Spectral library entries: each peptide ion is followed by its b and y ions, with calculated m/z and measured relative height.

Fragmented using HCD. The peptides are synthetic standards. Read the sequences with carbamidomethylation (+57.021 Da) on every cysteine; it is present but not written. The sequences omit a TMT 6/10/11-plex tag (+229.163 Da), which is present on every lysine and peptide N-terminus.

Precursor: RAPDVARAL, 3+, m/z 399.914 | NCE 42
839.494 | 1 (b_6); 812.462 | 2 (y_8); 768.457 | 1 (b_5); 741.425 | 5 (y_7); 669.388 | 4 (b_4); 644.373 | 10 (y_6); 554.361 | 1 (b_3); 529.346 | 23 (y_5); 430.277 | 25 (y_4); 420.250 | 10 (b_6(2+))
386.271 | 3 (b_1); 384.732 | 13 (b_5(2+)); 371.216 | 2 (y_7(2+)); 359.240 | 5 (y_3); 335.198 | 100 (b_4(2+)); 277.684 | 3 (b_3(2+)); 229.158 | 4 (b_2(2+)); 203.139 | 6 (y_2); 193.639 | 41 (b_1(2+)); 132.102 | 11 (y_1)

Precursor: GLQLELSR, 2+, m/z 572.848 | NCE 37
970.577 | 21 (b_7); 883.545 | 23 (b_6); 858.504 | 10 (y_7); 770.461 | 100 (b_5); 745.420 | 13 (y_6); 641.418 | 47 (b_4); 617.362 | 11 (y_5); 528.334 | 62 (b_3); 504.278 | 8 (y_4); 400.276 | 20 (b_2)
375.235 | 38 (y_3); 287.192 | 15 (b_1); 262.151 | 8 (y_2); 175.119 | 55 (y_1)

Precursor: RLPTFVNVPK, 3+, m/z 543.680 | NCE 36
1156.704 | 4 (b_8); 1057.636 | 15 (b_7); 943.593 | 4 (b_6); 932.577 | 1 (y_6); 844.524 | 7 (b_5); 785.508 | 2 (y_5); 686.440 | 10 (y_4); 578.856 | 12 (b_8(2+)); 572.397 | 6 (y_3); 529.321 | 72 (b_7(2+))
473.328 | 100 (y_2); 472.300 | 16 (b_6(2+)); 422.766 | 13 (b_5(2+)); 386.271 | 3 (b_1); 376.276 | 13 (y_1); 349.232 | 4 (b_4(2+)); 237.168 | 15 (y_2(2+)); 193.639 | 2 (b_1(2+))

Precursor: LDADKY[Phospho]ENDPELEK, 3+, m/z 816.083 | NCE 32
1602.745 | 1 (b_9); 1073.568 | 2 (y_7); 1052.498 | 3 (y_13(2+)); 1035.987 | 3 (b_13(2+)); 994.985 | 6 (y_12(2+)); 959.466 | 3 (y_11(2+)); 914.924 | 4 (b_11(2+)); 901.953 | 10 (y_10(2+)); 844.498 | 59 (y_5); 801.876 | 100 (b_9(2+))
744.363 | 6 (b_8(2+)); 687.341 | 6 (b_7(2+)); 644.345 | 10 (b_4); 622.820 | 1 (b_6(2+)); 618.402 | 5 (y_3); 529.318 | 2 (b_3); 505.318 | 6 (y_2); 501.305 | 2 (b_5(2+)); 458.281 | 12 (b_2); 422.753 | 2 (y_5(2+))
376.276 | 15 (y_1); 343.254 | 4 (b_1)

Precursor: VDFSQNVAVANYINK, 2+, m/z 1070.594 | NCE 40
1189.641 | 2 (b_9); 1121.652 | 4 (y_8); 1090.573 | 12 (b_8); 1050.615 | 3 (y_7); 1019.536 | 14 (b_7); 951.546 | 9 (y_6); 920.468 | 35 (b_6); 880.509 | 7 (y_5); 806.425 | 17 (b_5); 766.466 | 7 (y_4)
678.366 | 18 (b_4); 603.403 | 14 (y_3); 591.334 | 20 (b_3); 490.319 | 39 (y_2); 444.266 | 100 (b_2); 376.276 | 40 (y_1); 329.239 | 30 (b_1)

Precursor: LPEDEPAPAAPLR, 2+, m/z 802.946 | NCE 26
1430.773 | 4 (b_12); 1262.638 | 100 (y_12); 1220.636 | 9 (b_10); 1165.585 | 3 (y_11); 1149.599 | 3 (b_9); 1036.542 | 7 (y_10); 981.509 | 8 (b_7); 921.515 | 45 (y_9); 813.419 | 21 (b_5); 792.473 | 33 (y_8)
695.420 | 1 (y_7); 684.377 | 49 (b_4); 631.822 | 12 (y_12(2+)); 624.383 | 5 (y_6); 569.350 | 5 (b_3); 456.293 | 2 (y_4); 440.307 | 1 (b_2); 385.256 | 5 (y_3); 343.254 | 98 (b_1); 175.119 | 7 (y_1)

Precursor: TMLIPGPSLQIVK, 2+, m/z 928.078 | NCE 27
1479.881 | 1 (b_12); 1393.898 | 1 (y_11); 1380.812 | 1 (b_11); 1280.814 | 4 (y_10); 1167.730 | 61 (y_9); 1070.677 | 3 (y_8); 1013.656 | 3 (y_7); 842.501 | 3 (b_6); 785.479 | 1 (b_5); 716.487 | 3 (y_4)
688.427 | 100 (b_4); 640.911 | 2 (y_10(2+)); 588.428 | 3 (y_3); 584.369 | 11 (y_9(2+)); 575.342 | 35 (b_3); 475.344 | 5 (y_2); 462.258 | 8 (b_2); 376.276 | 11 (y_1); 331.218 | 5 (b_1)

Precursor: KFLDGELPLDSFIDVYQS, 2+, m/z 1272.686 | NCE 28
1821.020 | 1 (b_12); 1586.919 | 5 (b_10); 1582.764 | 1 (y_14); 1471.892 | 2 (b_9); 1396.699 | 1 (y_12); 1283.615 | 8 (y_11); 1261.756 | 26 (b_7); 1220.164 | 24 (b_17(2+)); 1156.135 | 28 (b_16(2+)); 1148.672 | 9 (b_6)
1074.603 | 75 (b_15(2+)); 1025.069 | 100 (b_14(2+)); 967.556 | 31 (b_13(2+)); 962.608 | 26 (b_4); 958.452 | 2 (y_8); 911.014 | 23 (b_12(2+)); 871.420 | 1 (y_7); 847.581 | 3 (b_3); 837.479 | 11 (b_11(2+)); 793.963 | 31 (b_10(2+))
736.450 | 4 (b_9(2+)); 734.497 | 2 (b_2); 724.351 | 2 (y_6); 611.267 | 2 (y_5); 587.428 | 4 (b_1); 496.240 | 2 (y_4); 397.172 | 8 (y_3); 234.108 | 6 (y_2)

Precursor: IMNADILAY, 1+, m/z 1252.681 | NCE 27
1071.607 | 84 (b_8); 1000.570 | 98 (b_7); 910.434 | 1 (y_8); 887.486 | 84 (b_6); 774.402 | 100 (b_5); 659.375 | 16 (b_4); 588.338 | 14 (b_3); 474.295 | 12 (b_2); 343.254 | 12 (b_1)

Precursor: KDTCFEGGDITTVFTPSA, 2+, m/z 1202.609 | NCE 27
1882.962 | 3 (b_13); 1783.894 | 1 (b_12); 1682.846 | 3 (b_11); 1581.798 | 5 (b_10); 1468.714 | 7 (b_9); 1239.644 | 7 (b_6); 1158.085 | 4 (b_17(2+)); 1110.602 | 3 (b_5); 1066.043 | 80 (b_15(2+)); 1015.519 | 84 (b_14(2+))
963.533 | 3 (b_4); 941.985 | 86 (b_13(2+)); 892.451 | 62 (b_12(2+)); 841.927 | 38 (b_11(2+)); 791.403 | 32 (b_10(2+)); 734.861 | 49 (b_9(2+)); 722.372 | 1 (y_7); 702.455 | 13 (b_2); 621.324 | 3 (y_6); 587.428 | 5 (b_1)
522.256 | 4 (y_5); 375.187 | 34 (y_4); 274.140 | 100 (y_3); 177.087 | 7 (y_2)

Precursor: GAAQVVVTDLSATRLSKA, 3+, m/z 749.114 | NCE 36
1070.604 | 21 (b_9); 854.530 | 7 (b_7); 795.475 | 7 (y_13(2+)); 755.461 | 29 (b_6); 745.941 | 7 (y_12(2+)); 656.393 | 36 (b_5); 647.429 | 14 (y_4); 588.369 | 100 (y_9(2+)); 557.324 | 29 (b_4); 534.345 | 14 (y_3)
429.266 | 14 (b_3); 358.229 | 14 (b_2); 287.192 | 7 (b_1)

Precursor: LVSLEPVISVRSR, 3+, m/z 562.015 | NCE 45
1242.716 | 3 (y_11); 1042.600 | 2 (y_9); 967.603 | 3 (b_7); 913.558 | 17 (y_8); 868.534 | 7 (b_6); 816.505 | 6 (y_7); 771.481 | 64 (b_5); 717.437 | 15 (y_6); 671.396 | 5 (y_12(2+)); 642.439 | 48 (b_4)
621.862 | 4 (y_11(2+)); 604.353 | 14 (y_5); 529.355 | 100 (b_3); 521.804 | 2 (y_9(2+)); 517.320 | 3 (y_4); 457.283 | 32 (y_8(2+)); 442.323 | 43 (b_2); 418.252 | 3 (y_3); 408.756 | 2 (y_7(2+)); 359.222 | 5 (y_6(2+))
343.254 | 47 (b_1); 302.680 | 3 (y_5(2+)); 262.151 | 12 (y_2); 259.164 | 2 (y_4(2+)); 175.119 | 22 (y_1)

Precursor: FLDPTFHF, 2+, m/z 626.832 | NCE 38
950.518 | 16 (b_6); 803.450 | 26 (b_5); 702.402 | 5 (b_4); 648.314 | 9 (y_5); 605.350 | 100 (b_3); 551.261 | 1 (y_4); 544.292 | 1 (b_7(2+)); 490.323 | 12 (b_2); 450.214 | 6 (y_3); 377.239 | 15 (b_1)
303.145 | 46 (y_2)

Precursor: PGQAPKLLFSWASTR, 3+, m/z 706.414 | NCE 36
1791.011 | 4 (y_14); 1605.931 | 7 (y_12); 1534.894 | 21 (y_11); 1080.584 | 25 (y_9); 972.061 | 64 (b_14(2+)); 967.500 | 43 (y_8); 921.538 | 21 (b_13(2+)); 896.009 | 36 (y_14(2+)); 878.022 | 39 (b_12(2+)); 867.499 | 14 (y_13(2+))
854.416 | 46 (y_7); 842.503 | 36 (b_11(2+)); 803.469 | 39 (y_12(2+)); 767.951 | 100 (y_11(2+)); 749.463 | 68 (b_10(2+)); 705.947 | 54 (b_9(2+)); 632.413 | 82 (b_8(2+)); 620.315 | 14 (y_5); 583.340 | 54 (b_4); 575.871 | 68 (b_7(2+))
519.329 | 61 (b_6(2+)); 512.303 | 57 (b_3); 434.236 | 14 (y_4); 384.244 | 21 (b_2); 363.199 | 7 (y_3); 276.167 | 11 (y_2); 175.119 | 89 (y_1)